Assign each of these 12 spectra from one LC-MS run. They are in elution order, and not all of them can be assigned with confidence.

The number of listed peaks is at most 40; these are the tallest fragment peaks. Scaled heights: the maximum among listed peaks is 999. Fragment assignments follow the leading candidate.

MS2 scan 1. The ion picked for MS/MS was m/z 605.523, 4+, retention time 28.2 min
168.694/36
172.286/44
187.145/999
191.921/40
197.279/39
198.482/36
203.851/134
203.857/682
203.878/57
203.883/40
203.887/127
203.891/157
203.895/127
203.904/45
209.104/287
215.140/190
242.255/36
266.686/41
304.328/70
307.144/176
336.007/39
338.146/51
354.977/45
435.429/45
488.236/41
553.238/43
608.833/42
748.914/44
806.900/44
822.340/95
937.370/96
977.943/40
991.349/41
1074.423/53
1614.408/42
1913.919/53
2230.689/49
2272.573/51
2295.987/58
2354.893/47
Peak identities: {"187.15": "a2+", "215.14": "b2+", "307.14": "y2+", "937.37": "y8+", "822.34": "y7+", "1074.42": "y9+", "338.15": "AHE internal", "488.24": "b9++"}
Putative IDs:
* TLAHETAHNLGAEHDSEGNQC(cam)K - 0.90
Monoisotopic mass: 2418.0618 Da
Stretches of unproven order: T1-L2, A3-N9, L10-E13, S16-Q20, C21-K22

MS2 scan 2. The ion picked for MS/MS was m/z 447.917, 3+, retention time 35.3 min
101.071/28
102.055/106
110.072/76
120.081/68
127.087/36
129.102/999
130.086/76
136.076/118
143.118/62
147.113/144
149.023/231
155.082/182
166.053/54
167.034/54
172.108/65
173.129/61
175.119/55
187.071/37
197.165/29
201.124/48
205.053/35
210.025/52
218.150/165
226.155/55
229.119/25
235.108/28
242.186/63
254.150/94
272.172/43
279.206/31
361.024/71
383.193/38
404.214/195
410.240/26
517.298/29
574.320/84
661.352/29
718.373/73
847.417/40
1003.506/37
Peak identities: {"129.10": "y1-H2O+", "218.15": "y2+", "147.11": "y1+", "102.06": "imm(E)", "254.15": "PGV internal", "574.32": "y6+", "130.09": "y1-NH3+", "718.37": "y8+", "242.19": "b2+", "201.12": "y2-NH3+", "847.42": "y9+", "383.19": "PGVE internal", "1003.51": "y11+", "517.30": "y5+", "661.35": "y7+"}
Putative IDs:
* LKPGVEGSGVGE(me)AK - 0.40

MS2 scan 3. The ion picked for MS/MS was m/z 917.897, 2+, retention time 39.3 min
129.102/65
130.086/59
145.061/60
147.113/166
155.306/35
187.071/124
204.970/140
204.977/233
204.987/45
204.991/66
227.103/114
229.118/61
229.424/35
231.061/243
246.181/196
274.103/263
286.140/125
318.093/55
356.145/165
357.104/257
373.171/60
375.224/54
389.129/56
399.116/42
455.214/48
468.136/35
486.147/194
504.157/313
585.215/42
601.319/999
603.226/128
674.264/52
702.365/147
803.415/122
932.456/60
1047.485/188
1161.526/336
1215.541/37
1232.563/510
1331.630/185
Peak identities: {"601.32": "y5+", "1232.56": "y11+", "1161.53": "y10+", "504.16": "b5+", "246.18": "y2+", "486.15": "b5-H2O+", "1047.49": "y9+", "1331.63": "y12+", "147.11": "y1+", "356.15": "PEE internal", "702.37": "y6+", "603.23": "b6+", "286.14": "DVA internal", "803.42": "y7+", "227.10": "PE internal", "129.10": "y1-H2O+", "229.12": "EV internal", "145.06": "SG internal", "932.46": "y8+", "130.09": "y1-NH3+", "389.13": "b4+", "375.22": "y3+", "674.26": "b7+", "455.21": "PEEV internal", "585.22": "b6-H2O+", "1215.54": "y11-NH3+"}
Putative IDs:
* EDSGDVANDETTPEEVK - 0.75

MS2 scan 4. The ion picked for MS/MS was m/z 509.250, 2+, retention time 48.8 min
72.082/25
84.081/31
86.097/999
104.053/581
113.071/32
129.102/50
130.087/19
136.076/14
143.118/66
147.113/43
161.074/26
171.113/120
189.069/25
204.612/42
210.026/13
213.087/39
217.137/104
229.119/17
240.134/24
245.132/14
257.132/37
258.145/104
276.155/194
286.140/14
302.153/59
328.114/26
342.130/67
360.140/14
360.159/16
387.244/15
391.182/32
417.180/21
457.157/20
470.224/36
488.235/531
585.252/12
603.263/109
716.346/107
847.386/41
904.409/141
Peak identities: {"86.10": "imm(L/I)", "104.05": "imm(M)", "488.24": "y4+", "276.16": "y2+", "904.41": "y8+", "171.11": "b2+", "603.26": "y5+", "716.35": "y6+", "258.15": "y2-H2O+", "217.14": "MI-CO internal", "342.13": "PDE internal", "143.12": "a2+", "302.15": "b3+", "129.10": "y1-H2O+", "147.11": "y1+", "847.39": "y7+", "213.09": "DP internal", "470.22": "y4-H2O+", "391.18": "y3+", "84.08": "imm(K-NH3)", "161.07": "GM-CO internal", "328.11": "DPD internal", "189.07": "GM internal", "417.18": "GMID internal", "457.16": "DPDE internal", "130.09": "y1-NH3+", "229.12": "ID internal", "360.16": "MID internal", "245.13": "MI internal", "585.25": "y5-H2O+"}
Putative IDs:
* LGMIDPDEK - 0.99
Monoisotopic mass: 1016.4848 Da
Stretches of unproven order: none

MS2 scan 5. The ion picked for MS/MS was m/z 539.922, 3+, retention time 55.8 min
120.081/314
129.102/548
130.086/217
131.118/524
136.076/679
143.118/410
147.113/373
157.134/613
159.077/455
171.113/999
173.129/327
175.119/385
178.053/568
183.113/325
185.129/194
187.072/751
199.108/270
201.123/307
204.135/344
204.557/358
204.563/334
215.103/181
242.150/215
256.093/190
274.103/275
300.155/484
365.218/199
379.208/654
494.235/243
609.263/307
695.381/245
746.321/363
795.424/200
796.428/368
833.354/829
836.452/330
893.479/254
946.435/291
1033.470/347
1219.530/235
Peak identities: {"171.11": "b2+", "833.35": "y7+", "379.21": "y3+", "300.16": "b3+", "143.12": "a2+", "175.12": "y1+", "746.32": "y6+", "1033.47": "y9+", "120.08": "imm(F)", "609.26": "y5+", "946.44": "y8+", "274.10": "DAS internal", "494.24": "y4+", "1219.53": "y11+", "256.09": "DAS-H2O internal"}
Putative IDs:
* LGEVDASLSHDDFGR - 0.99
Monoisotopic mass: 1616.7431 Da
Stretches of unproven order: L1-G2, D5-A6, F13-G14

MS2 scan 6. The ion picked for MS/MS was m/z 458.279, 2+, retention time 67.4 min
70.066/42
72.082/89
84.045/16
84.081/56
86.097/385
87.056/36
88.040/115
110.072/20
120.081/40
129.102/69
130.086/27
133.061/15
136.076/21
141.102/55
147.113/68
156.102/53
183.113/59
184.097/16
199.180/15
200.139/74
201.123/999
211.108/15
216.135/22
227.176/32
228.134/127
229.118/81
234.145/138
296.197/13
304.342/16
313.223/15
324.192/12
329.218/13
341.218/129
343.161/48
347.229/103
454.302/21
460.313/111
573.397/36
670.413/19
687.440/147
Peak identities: {"201.12": "a2+", "86.10": "imm(L/I)", "687.44": "y6+", "234.15": "y2+", "341.22": "INI internal", "228.13": "IN internal", "88.04": "a1+", "460.31": "y4+", "347.23": "y3+", "229.12": "b2+", "200.14": "IN-CO internal", "129.10": "y1-H2O+", "147.11": "y1+", "84.08": "imm(K-NH3)", "343.16": "b3+", "573.40": "y5+", "87.06": "imm(N)", "227.18": "IL internal", "130.09": "y1-NH3+", "216.14": "y2-H2O+", "454.30": "INIL internal", "670.41": "y6-NH3+", "199.18": "IL-CO internal", "211.11": "b2-H2O+", "329.22": "y3-H2O+"}
Putative IDs:
* DINILLSK - 0.99
Monoisotopic mass: 914.5437 Da
Stretches of unproven order: D1-I2

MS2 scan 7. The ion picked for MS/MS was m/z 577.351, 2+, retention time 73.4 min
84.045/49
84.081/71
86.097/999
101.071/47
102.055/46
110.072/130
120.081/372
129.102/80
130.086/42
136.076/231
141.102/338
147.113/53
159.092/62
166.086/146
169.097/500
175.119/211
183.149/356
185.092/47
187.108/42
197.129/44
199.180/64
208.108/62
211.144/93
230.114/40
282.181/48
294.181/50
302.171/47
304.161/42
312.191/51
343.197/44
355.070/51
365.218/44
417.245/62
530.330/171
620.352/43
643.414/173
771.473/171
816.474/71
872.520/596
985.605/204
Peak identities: {"86.10": "imm(L/I)", "872.52": "y7+", "169.10": "b2+", "183.15": "PI-CO internal", "141.10": "a2+", "175.12": "y1+", "985.61": "y8+", "643.41": "y5+", "530.33": "y4+", "771.47": "y6+", "211.14": "PI internal", "417.25": "y3+", "312.19": "PIT internal", "294.18": "PIT-H2O internal", "84.05": "imm(E-H2O)", "282.18": "b3+", "101.07": "imm(Q)", "102.06": "imm(E)", "343.20": "ITQ internal", "365.22": "b4-H2O+", "304.16": "y2+", "230.11": "TQ internal"}
Putative IDs:
* APITQLLIER - 0.75

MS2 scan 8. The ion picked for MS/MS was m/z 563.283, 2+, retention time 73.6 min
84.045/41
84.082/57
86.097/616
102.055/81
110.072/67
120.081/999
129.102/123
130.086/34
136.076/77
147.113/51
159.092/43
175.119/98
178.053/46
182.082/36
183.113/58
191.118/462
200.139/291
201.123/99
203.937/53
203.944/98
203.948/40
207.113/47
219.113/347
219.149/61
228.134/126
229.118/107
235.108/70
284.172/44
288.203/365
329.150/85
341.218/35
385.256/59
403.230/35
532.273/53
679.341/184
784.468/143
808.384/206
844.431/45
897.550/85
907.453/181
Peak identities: {"120.08": "imm(F)", "86.10": "imm(L/I)", "191.12": "a2+", "288.20": "y2+", "219.11": "b2+", "808.38": "y6+", "679.34": "y5+", "907.45": "y7+", "229.12": "VE internal", "201.12": "VE-CO internal", "175.12": "y1+", "102.06": "imm(E)", "532.27": "y4+", "84.05": "imm(E-H2O)", "403.23": "y3+"}
Putative IDs:
* AFVEFEDLR - 0.99
Monoisotopic mass: 1124.5502 Da
Stretches of unproven order: A1-F2

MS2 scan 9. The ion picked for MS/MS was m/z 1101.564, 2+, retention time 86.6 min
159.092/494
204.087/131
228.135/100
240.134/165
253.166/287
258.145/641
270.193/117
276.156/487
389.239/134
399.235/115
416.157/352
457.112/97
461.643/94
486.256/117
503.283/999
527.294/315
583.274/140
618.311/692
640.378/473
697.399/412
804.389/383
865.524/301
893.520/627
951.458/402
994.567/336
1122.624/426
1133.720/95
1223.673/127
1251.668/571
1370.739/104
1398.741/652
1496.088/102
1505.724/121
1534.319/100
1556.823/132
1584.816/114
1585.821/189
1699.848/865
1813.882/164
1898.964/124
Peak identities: {"503.28": "y4+", "1699.85": "b14+", "618.31": "y5+", "1398.74": "b12+", "258.15": "y2-H2O+", "893.52": "b8+", "1251.67": "b11+", "159.09": "imm(W)", "276.16": "y2+", "640.38": "b5+", "1122.62": "b10+", "697.40": "b6+", "951.46": "y7+", "804.39": "y6+", "416.16": "WDN internal", "994.57": "b9+", "527.29": "b4+", "865.52": "a8+", "253.17": "b2-NH3+", "1585.82": "b13+ isotope", "1813.88": "b15+", "389.24": "y3+", "1556.82": "a13+", "1223.67": "a11+", "1505.72": "y12+", "486.26": "y4-NH3+", "270.19": "b2+", "399.24": "b3+", "1584.82": "b13+", "1370.74": "a12+", "228.14": "NL internal"}
Putative IDs:
* VR(me)EQLGPVTQEFWDNLEK - 0.85
Monoisotopic mass: 2201.1117 Da
Stretches of unproven order: V1-R2, P7-V8, E17-K18

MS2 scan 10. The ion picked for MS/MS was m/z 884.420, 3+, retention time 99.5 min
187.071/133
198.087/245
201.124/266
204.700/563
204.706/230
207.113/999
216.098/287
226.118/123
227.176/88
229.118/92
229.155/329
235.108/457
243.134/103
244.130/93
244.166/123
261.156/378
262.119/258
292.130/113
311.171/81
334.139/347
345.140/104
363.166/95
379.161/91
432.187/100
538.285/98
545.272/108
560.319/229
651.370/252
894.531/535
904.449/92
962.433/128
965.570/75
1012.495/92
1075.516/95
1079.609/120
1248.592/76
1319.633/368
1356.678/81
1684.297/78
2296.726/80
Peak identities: {"207.11": "a2+", "235.11": "b2+", "261.16": "y2+", "560.32": "y4+", "545.27": "b5-H2O+", "345.14": "TQD internal", "432.19": "b4-H2O+", "363.17": "b3+", "244.13": "y2-NH3+", "904.45": "y7+", "379.16": "YQS internal"}
Putative IDs:
* AYQSLVDFDNHLDDITQDWLNK with an M+1 precursor - 0.60

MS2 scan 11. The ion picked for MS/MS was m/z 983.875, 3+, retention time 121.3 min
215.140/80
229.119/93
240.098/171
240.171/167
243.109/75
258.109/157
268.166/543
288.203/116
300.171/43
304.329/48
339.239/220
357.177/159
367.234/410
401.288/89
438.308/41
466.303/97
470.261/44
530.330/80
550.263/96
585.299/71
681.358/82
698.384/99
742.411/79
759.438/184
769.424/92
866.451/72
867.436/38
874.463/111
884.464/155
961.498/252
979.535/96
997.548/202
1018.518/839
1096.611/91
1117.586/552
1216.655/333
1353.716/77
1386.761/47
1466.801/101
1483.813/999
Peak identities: {"1483.81": "y14+", "1018.52": "y9+", "1117.59": "y10+", "268.17": "IPG internal", "367.23": "PGLV internal", "1216.66": "y11+", "961.50": "y8+", "997.55": "b9+", "759.44": "y6+", "240.10": "EQ-H2O internal", "357.18": "VEQ internal", "258.11": "EQ internal", "884.46": "b8+", "288.20": "y2+", "874.46": "y7+", "1466.80": "b13+", "698.38": "b7+", "466.30": "PGLVV internal", "979.54": "b9-H2O+", "229.12": "VE internal", "1096.61": "b10+", "401.29": "y3+", "681.36": "b7-NH3+", "215.14": "b2+", "530.33": "y4+", "742.41": "y14++", "1353.72": "b12+", "243.11": "QN internal", "866.45": "b8-H2O+", "585.30": "b6+", "1386.76": "y13+", "470.26": "IVEQ internal", "300.17": "LW internal", "867.44": "b8-NH3+"}
Putative IDs:
* TLQNGALWIVEQIPGLVVGSDQTEILR - 0.75

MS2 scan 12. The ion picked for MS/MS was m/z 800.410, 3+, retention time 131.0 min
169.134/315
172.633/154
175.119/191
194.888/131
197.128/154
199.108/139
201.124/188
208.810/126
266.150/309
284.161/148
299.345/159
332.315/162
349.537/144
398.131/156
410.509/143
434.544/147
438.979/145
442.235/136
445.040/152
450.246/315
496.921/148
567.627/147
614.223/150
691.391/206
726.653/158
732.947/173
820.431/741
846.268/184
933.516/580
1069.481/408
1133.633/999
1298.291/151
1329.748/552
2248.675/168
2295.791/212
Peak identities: {"1133.63": "y9+", "820.43": "y6+", "933.52": "y7+", "1329.75": "y11+", "169.13": "PV-CO internal", "450.25": "y3+", "266.15": "PVS-H2O internal", "691.39": "y5+", "175.12": "y1+", "201.12": "SI internal", "398.13": "b4-H2O+", "197.13": "PV internal", "284.16": "PVS internal", "199.11": "PT internal"}
Putative IDs:
* ENGDIDPTLN(deam)PVSILEQIFQR - 0.60
* EN(deam)GDIDPTLNPVSILEQIFQR - 0.15
* ENGDIDPTLNPVSILEQIFQR with an M+1 precursor - 0.15
Either deamidation, or the instrument picked a heavier isotope.

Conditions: For digestion, trypsin was used. The measurements were made on Q Exactive.